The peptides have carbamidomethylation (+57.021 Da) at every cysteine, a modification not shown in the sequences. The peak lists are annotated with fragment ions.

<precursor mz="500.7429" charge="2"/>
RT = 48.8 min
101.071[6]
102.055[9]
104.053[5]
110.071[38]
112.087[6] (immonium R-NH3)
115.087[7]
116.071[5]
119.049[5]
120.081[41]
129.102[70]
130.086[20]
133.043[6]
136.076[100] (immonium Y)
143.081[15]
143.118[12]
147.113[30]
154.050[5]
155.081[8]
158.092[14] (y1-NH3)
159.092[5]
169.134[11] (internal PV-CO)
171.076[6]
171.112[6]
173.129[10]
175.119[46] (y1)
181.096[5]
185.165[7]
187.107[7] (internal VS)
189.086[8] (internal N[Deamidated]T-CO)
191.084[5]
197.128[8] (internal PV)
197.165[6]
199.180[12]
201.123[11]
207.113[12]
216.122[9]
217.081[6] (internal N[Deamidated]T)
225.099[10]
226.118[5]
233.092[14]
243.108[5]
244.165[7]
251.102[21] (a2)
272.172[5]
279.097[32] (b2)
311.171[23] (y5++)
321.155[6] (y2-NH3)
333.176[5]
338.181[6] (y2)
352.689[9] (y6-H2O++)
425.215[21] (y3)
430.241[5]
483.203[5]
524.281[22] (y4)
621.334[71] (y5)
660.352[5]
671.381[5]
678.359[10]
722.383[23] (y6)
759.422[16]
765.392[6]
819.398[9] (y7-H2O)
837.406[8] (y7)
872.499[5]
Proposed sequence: YN[Deamidated]TPVSYR
Posterior probability: 0.99
PTMs: deamidation on N2
Calculated mass: 999.4662 Da
Intensity explained: 48%
Backbone bonds with an ion: 7 of 7
From protein: Long-chain-fatty-acid--CoA ligase ACSBG2 (ACSBG2, Q5FVE4)
Observed mass: 999.471 Da

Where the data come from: Source organism: Homo sapiens. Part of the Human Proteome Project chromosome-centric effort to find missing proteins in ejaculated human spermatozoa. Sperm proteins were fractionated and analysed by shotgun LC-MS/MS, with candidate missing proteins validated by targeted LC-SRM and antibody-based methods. Sample conditions: material: ejaculated spermatozoa. The digestion used trypsin. How were the ions fragmented? By HCD.